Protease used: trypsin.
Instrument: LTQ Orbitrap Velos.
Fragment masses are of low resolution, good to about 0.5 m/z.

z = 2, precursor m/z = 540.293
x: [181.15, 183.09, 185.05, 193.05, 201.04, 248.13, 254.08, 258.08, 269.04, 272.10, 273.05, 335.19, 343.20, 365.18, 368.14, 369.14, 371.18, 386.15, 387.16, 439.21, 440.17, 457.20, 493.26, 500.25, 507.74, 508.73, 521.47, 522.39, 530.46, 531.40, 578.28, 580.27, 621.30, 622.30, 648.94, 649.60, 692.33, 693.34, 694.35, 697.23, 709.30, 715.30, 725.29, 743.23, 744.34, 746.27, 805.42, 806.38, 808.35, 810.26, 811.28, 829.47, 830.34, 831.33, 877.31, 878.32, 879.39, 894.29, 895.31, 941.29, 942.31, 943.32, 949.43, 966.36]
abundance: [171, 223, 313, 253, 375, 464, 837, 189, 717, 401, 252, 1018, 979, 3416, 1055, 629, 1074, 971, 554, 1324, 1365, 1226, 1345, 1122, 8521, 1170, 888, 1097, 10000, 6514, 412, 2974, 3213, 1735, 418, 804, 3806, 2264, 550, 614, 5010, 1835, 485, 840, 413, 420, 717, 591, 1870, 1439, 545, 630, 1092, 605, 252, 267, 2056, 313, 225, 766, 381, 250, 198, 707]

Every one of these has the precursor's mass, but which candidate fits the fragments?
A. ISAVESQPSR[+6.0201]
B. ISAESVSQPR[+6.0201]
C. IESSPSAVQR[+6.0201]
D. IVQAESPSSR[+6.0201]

Answer: A (ISAVESQPSR[+6.0201]).

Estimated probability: 99%
Fragment annotation:
* 709.30 = y6
* 692.33 = y6-NH3
* 365.18 = y3
* 580.27 = y5
* 693.34 = y6-NH3 13C
* 879.39 = y8
* 808.35 = y7
* 715.30 = b7
* 440.17 = y8++
* 493.26 = y4
* 500.25 = b5
* 371.18 = b4
* 343.20 = a4
* 254.08 = b3-H2O
* 966.36 = y9
* 697.23 = b7-H2O
* 272.10 = b3
* 201.04 = b2
* 183.09 = b2-H2O
* 949.43 = y9-NH3
* 181.15 = y1